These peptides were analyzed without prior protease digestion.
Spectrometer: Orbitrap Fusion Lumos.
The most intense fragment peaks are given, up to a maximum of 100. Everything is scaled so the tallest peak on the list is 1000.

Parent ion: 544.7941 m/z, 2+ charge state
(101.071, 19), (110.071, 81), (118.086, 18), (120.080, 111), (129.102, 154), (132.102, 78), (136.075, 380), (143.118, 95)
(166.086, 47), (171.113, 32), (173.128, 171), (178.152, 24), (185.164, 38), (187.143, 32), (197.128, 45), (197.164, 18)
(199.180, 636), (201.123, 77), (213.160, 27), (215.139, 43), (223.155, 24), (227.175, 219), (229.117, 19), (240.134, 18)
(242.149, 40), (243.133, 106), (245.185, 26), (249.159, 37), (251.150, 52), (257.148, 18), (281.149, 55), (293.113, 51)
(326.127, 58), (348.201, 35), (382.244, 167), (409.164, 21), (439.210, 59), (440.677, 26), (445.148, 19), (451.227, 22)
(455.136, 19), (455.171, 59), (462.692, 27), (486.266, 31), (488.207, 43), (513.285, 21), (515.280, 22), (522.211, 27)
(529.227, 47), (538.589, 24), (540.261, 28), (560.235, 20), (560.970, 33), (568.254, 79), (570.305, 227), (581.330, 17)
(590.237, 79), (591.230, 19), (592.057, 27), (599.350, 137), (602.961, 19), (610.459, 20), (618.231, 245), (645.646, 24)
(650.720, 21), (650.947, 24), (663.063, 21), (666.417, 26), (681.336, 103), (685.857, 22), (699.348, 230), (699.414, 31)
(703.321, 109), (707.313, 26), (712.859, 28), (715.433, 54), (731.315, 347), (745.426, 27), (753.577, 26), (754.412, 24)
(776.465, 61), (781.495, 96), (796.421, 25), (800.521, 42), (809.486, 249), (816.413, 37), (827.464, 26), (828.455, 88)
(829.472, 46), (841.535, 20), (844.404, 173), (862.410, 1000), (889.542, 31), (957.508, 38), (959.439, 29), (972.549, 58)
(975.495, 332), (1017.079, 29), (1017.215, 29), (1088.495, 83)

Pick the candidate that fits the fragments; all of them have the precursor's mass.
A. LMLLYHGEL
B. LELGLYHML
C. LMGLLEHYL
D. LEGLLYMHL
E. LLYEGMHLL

Option: E; peptide: LLYEGMHLL.

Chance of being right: 0.99
Assignments: 862.410 = y7, 199.180 = a2, 136.075 = immonium Y, 975.495 = y8, 699.348 = y6, 570.305 = y5, 227.175 = b2, 844.404 = b7, 382.244 = y3, 681.336 = y6-H2O, 110.071 = immonium H, 132.102 = y1, 455.171 = int(EGMH), 439.210 = int(GMHL), 326.127 = int(GMH), 251.150 = int(HL), 293.113 = int(YE), 245.185 = y2, 223.155 = int(HL-CO), 513.285 = y4, 257.148 = y4^2